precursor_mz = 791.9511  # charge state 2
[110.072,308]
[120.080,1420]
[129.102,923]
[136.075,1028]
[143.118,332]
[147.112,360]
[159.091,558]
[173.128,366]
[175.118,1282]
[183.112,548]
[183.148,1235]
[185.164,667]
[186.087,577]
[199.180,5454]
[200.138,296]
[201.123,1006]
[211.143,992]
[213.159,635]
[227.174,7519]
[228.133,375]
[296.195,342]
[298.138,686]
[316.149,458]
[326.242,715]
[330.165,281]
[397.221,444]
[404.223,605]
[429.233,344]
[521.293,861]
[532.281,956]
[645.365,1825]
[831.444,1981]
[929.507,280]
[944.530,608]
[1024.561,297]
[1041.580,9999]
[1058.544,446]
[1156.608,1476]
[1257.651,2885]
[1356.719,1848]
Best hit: ILVTDPLWLQSAAR - firm, 99%
Formula: C73H119N19O20
Precursor error: -0.1 ppm
Source protein: PX domain-containing protein (PHATRDRAFT_45401, B7FXK1)
Residues: 419-432
Precursor neutral mass: 1581.888 Da
Stretches of unproven order: S11-A13
Peak assignments: 175.118 (y1); 404.223 (y4); 532.281 (y5); 645.365 (y6); 831.444 (y7); 944.530 (y8); 1041.580 (y9); 521.293 (y9++); 1156.608 (y10); 1257.651 (y11); 1356.719 (y12); 227.174 (b2); 326.242 (b3); 1024.561 (y9-NH3); 199.180 (a2); 173.128 (int. VT-CO); 183.112 (int. VT-H2O); 183.148 (int. PL-CO); 185.164 (int. LV-CO); 201.123 (int. VT); 211.143 (int. PL); 213.159 (int. LV); 298.138 (int. VTD-H2O); 316.149 (int. VTD); 397.221 (int. PLW); 429.233 (int. LVTD); 159.091 (imm(W))

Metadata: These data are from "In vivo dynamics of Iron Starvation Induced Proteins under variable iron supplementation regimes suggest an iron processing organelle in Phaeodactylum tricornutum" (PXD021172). Species: Phaeodactylum tricornutum. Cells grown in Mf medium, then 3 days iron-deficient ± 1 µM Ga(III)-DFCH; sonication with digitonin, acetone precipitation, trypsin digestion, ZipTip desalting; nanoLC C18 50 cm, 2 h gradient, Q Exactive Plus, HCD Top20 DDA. The peptides come from proteins digested with trypsin. Instrument: Q Exactive Plus.